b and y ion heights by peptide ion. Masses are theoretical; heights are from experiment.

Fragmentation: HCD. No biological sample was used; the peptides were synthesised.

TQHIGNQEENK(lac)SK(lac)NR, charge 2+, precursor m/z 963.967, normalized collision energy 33
175.119 20 y1
367.172 79 b3
480.257 10 b4
576.310 7 y4
695.831 8 y10++
849.414 60 y13++
890.469 13 y6
1148.554 20 y8
1276.613 10 y9
1447.677 100 y11
1560.761 40 y12

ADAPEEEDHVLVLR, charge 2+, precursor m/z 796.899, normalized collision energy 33
175.119 55 y1
288.203 62 y2
500.355 33 y4
668.349 31 y11++
736.483 100 y6
851.510 66 y7
980.552 42 y8
1109.595 56 y9

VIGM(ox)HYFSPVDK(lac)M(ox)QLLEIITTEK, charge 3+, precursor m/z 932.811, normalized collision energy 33
147.113 33 y1
213.160 10 b2
270.181 7 b3
276.155 14 y2
377.203 30 y3
417.217 8 b4
476.223 12 b8++
478.251 86 y4
554.276 12 b5
591.335 39 y5
704.419 31 y6
717.339 21 b6
731.855 17 b12++
833.461 58 y7
864.407 35 b7
869.402 8 b14++
946.546 100 y8
951.439 53 b8
1040.548 9 y17++
1059.630 44 y9
1147.560 43 b10
1187.688 38 y10
1262.587 42 b11
1334.724 16 y11
1462.703 16 b12
1609.739 6 b13
1649.867 6 y13

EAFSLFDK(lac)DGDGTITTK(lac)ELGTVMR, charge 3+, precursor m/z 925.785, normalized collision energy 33
175.119 35 y1
201.087 18 b2
306.159 22 y2
348.155 9 b3
403.215 3 y7++
405.228 15 y3
435.187 8 b4
503.273 7 y8++
506.276 24 y4
548.271 8 b5
553.797 5 y9++
563.297 100 y5
676.381 67 y6
677.794 1 b12++
695.340 6 b6
805.424 84 y7
810.367 6 b7
1005.540 54 y8
1010.483 5 b8
1106.587 58 y9
1125.510 7 b9
1182.531 2 b10
1207.635 96 y10
1297.558 5 b11
1320.719 17 y11
1354.580 2 b12
1421.767 2 y12
1455.627 5 b13
1478.788 4 y13
1568.712 2 b14
1593.815 2 y14
1650.837 2 y15
1765.864 2 y16

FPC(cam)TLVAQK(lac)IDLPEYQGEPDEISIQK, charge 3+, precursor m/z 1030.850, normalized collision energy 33
147.113 14 y1
245.128 4 b2
275.171 20 y2
359.211 3 y6++
388.255 9 y3
465.251 7 y8++
475.287 48 y4
588.372 16 y5
717.414 15 y6
816.891 7 y14++
832.441 4 y7
873.433 4 y15++
929.494 100 y8
1058.536 9 y9
1115.558 56 y10
1117.571 15 b9
1243.616 9 y11
1406.680 15 y12
1555.819 4 b13
1632.775 22 y14
1684.861 3 b14

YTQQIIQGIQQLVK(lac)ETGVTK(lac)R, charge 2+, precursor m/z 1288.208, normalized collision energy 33
175.119 29 y1
265.118 8 b2
375.235 12 y2
393.177 21 b3
476.283 45 y3
521.235 69 b4
575.351 10 y4
632.373 40 y5
634.320 49 b5
733.420 65 y6
747.404 13 b6
862.463 41 y7
932.484 12 b8
1045.568 16 b9
1062.579 99 y8
1161.647 60 y9
1274.731 40 y10
1402.790 38 y11
1513.837 18 b13
1530.849 75 y12
1643.933 24 y13
1700.954 100 y14
1829.013 51 y15
1942.097 45 y16